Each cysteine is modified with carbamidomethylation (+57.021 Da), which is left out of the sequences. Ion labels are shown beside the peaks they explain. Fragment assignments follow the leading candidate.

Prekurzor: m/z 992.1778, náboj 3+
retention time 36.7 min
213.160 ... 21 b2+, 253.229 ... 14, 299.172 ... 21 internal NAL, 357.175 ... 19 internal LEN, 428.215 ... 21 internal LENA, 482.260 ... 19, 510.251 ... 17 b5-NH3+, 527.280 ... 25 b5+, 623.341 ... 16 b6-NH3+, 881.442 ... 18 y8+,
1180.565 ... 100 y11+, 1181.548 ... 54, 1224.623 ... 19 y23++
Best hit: VLENALVPPM[Oxidation]GESTVKLPSDAGSNITYR [55%]

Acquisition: Digestion of the proteins employed trypsin. Mass spectrometer: Q Exactive.